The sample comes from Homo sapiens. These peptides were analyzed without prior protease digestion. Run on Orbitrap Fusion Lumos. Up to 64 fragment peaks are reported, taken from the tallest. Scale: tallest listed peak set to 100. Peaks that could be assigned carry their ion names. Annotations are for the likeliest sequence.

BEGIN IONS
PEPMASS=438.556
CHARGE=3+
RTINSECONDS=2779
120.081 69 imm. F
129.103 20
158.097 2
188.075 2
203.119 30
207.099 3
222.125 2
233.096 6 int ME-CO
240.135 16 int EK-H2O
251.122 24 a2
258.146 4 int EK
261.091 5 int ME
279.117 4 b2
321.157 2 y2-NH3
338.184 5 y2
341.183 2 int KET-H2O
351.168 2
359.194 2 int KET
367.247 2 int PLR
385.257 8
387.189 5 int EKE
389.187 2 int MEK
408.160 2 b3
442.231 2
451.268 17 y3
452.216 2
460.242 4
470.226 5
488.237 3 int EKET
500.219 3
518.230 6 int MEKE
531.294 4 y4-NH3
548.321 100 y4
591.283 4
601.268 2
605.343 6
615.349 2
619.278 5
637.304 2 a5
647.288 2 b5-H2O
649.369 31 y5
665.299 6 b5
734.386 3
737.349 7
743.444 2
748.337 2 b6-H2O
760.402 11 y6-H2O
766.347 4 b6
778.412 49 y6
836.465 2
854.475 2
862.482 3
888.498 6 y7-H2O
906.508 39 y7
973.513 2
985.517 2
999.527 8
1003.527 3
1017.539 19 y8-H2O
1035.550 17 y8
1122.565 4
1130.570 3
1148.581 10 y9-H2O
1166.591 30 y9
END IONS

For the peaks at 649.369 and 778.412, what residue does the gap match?
They sit 129.043 apart, and that matches glutamate (E) (residue mass 129.043).

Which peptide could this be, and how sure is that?
FMEKETPLRY
Confidence in the match: 99%
Not ruled out: none

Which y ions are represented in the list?
y2, y3, y4, y5, y6, y7, y8 and y9.